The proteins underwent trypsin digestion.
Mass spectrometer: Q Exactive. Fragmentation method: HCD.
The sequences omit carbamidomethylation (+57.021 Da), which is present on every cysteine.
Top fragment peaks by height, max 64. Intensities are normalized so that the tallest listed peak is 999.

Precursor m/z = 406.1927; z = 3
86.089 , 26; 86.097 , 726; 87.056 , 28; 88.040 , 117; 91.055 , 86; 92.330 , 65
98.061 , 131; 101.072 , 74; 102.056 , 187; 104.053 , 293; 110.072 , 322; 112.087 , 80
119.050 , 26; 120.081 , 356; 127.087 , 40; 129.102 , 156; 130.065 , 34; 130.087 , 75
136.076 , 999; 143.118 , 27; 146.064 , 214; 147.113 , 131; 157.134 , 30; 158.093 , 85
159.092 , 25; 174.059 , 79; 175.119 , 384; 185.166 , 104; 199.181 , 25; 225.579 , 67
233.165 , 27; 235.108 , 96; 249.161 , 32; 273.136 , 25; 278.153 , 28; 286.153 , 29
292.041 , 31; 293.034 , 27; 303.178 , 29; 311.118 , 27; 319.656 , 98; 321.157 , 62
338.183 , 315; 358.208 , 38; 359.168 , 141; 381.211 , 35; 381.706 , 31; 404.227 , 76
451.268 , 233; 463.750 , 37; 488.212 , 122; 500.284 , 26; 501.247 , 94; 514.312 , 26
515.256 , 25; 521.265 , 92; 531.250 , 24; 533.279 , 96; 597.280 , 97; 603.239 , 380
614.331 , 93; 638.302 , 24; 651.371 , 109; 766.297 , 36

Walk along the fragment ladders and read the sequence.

The precursor at m/z 406.1927 with charge 3+ has a neutral mass of 1215.556 Da.

y series | from C-terminus | start H2O + H+ (19.018):
y1 175.119: +156.101 = R
y2 338.183: +163.064 = Y
y3 451.268: +113.085 = L/I
y4 614.331: +163.063 = Y
Interval from the last y ion to the full peptide (MH+): 602.23 = a gap that this step does not resolve

b series, N-terminal residue first, counted from a proton (1.007):
b? 359.168: +358.161 = a gap that this step does not resolve
b? 488.212: +129.044 = E
b? 603.239: +115.027 = D
b? 766.297: +163.058 = Y
(MH+ - H2O) less the final b ion: 432.26 = a gap that this step does not resolve

Sequence with mass gaps: (358.161 Da)EDYLYR. Read L as L or I.

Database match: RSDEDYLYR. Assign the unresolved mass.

Gap 358.161 -> RSD (358.160)
Peptide mass: 1215.552 Da (calculated).

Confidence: secure, 99%
Fragment ions: y1 (175.119); y2 (338.183); y3 (451.268); y4 (614.331); b3 (359.168); b4 (488.212); b5 (603.239); b6 (766.297); y1-NH3 (158.093); y2-NH3 (321.157); immonium L/I (86.097); immonium D (88.040); immonium E (102.056); immonium R-NH3 (112.087); immonium Y (136.076)